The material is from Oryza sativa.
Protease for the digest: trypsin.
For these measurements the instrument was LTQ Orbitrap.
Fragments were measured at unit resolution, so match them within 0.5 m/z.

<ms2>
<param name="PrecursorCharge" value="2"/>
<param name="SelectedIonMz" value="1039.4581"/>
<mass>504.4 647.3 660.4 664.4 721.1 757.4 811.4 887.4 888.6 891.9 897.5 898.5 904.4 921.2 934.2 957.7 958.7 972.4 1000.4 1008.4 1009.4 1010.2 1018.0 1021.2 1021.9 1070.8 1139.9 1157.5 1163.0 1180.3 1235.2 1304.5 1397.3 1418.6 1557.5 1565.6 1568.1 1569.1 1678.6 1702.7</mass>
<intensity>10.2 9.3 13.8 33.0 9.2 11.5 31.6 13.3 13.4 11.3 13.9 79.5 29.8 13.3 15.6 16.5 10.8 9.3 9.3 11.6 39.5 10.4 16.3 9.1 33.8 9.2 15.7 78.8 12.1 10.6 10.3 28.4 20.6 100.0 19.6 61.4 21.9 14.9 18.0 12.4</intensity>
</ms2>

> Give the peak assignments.
y6 504.4
y7 +C(+57.02) 664.4
y8 +F 811.4
y9 +S 898.5
y11 +MQ 1157.5
y12 +F 1304.5
y13 +N 1418.6
y14 +F 1565.6
y15 +L 1678.6
b6 660.4
b8 +NF 921.2
b10 +MQ 1180.3
b15 1702.7
y7-NH3 647.3
y10-H2O 1008.4
y10-NH3 1009.4
b7-NH3 757.4
b8-NH3 904.4
b13-NH3 1557.5

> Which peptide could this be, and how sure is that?
VGENLFNFMQSFC(+57.02)GADGGK (prob. 99%)

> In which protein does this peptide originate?
Expressed protein (LOC_Os03g13450, Q10PE1), residues 166 to 184 (other genes whose proteins hold it: 2).

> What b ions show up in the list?
b6, b8, b10 and b15.

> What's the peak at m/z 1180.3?
m/z 1180.3 is assigned as b10, that is, the first 10 residues (VGENLFNFMQ), charge 1+.